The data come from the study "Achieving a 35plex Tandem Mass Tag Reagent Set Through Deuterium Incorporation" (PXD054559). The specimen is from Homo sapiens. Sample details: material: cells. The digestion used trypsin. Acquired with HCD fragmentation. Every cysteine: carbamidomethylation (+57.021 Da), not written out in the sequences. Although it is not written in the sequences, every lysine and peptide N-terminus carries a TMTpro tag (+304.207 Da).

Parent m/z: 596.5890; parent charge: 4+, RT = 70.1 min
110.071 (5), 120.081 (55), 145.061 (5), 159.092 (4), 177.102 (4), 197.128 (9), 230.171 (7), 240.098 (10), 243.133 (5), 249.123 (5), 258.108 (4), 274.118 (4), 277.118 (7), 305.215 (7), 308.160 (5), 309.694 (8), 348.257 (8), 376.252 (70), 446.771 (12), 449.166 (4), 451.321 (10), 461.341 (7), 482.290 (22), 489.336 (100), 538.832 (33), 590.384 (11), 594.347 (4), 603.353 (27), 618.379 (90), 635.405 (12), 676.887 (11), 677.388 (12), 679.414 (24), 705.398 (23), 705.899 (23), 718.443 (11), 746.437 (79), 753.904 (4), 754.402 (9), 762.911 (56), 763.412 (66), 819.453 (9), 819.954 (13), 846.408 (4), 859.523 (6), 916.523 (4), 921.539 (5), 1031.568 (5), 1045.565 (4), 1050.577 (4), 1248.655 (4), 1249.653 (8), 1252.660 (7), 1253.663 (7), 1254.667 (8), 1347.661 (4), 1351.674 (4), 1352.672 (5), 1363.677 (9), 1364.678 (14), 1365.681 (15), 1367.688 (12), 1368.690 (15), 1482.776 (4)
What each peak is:
- 120.081: imm. F
- 240.098: int EQ-18
- 243.133: int LE
- 249.123: int FE-28
- 258.108: int EQ
- 277.118: int FE
- 305.215: intact tag
- 348.257: a1
- 376.252: b1
- 446.771: y5^2+
- 449.166: int N[+0.9840]GFE
- 451.321: y1
- 461.341: a2
- 482.290: y6^2+
- 489.336: b2
- 538.832: y7^2+
- 590.384: a3
- 594.347: y8-18^2+
- 603.353: y8^2+
- 618.379: b3
- 676.887: y9^2+
- 677.388: y9^2+ iso1
- 679.414: y3
- 705.398: y10^2+
- 705.899: y10^2+ iso1
- 718.443: a4
- 746.437: b4
- 753.904: y11-18^2+
- 754.402: y11-17^2+
- 762.911: y11^2+
- 763.412: y11^2+ iso1
- 819.453: y12^2+
- 819.954: y12^2+ iso1
- 859.523: b5
- 1031.568: b7
Match: ALEQLN[+0.9840]GFELAGRPMK
Assignment confidence: high
Mods: deamidation on N6
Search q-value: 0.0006
From protein: RNA-binding protein 39 (RBM39, Q14498)
Position in protein: 307-322
Stretches of unproven order: G12-R13, P14-M15